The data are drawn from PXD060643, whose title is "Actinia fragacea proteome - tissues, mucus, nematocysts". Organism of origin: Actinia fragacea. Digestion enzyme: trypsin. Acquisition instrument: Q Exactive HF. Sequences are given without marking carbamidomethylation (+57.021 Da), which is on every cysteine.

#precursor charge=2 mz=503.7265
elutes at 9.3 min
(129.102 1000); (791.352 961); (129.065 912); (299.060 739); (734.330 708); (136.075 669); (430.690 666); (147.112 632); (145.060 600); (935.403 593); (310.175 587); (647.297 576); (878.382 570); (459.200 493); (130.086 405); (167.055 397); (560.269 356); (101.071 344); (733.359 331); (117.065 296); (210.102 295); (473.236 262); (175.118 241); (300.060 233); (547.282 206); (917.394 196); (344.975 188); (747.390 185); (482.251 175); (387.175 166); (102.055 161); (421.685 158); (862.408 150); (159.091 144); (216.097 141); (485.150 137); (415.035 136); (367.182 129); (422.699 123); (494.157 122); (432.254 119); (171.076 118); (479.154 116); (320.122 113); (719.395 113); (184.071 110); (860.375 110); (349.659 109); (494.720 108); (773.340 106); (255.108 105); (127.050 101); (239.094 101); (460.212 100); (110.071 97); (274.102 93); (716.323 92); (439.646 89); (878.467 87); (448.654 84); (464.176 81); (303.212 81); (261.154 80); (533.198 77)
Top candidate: AGSGSSSYYK, 0.99
Intensity explained: 66%; Source protein: Major antigen-like (LOC116302485, A0A6P8ILG1); Residues: 24-33; Peptide ends: one end was not made by the enzyme
Interpreted peaks: [(147.112, "y1"), (310.175, "y2"), (473.236, "y3"), (560.269, "y4"), (647.297, "y5"), (734.330, "y6"), (791.352, "y7"), (878.382, "y8"), (935.403, "y9"), (129.065, "b2"), (216.097, "b3"), (129.102, "y1-18"), (130.086, "y1-17"), (716.323, "y6-18"), (773.340, "y7-18"), (387.175, "y7-18^2+"), (860.375, "y8-18"), (430.690, "y8-18^2+"), (917.394, "y9-18"), (459.200, "y9-18^2+"), (255.108, "b4-18"), (101.071, "a2"), (494.720, "parent-18^2+"), (117.065, "int GS-28"), (127.050, "int GS-18"), (145.060, "int GS"), (136.075, "immonium Y")]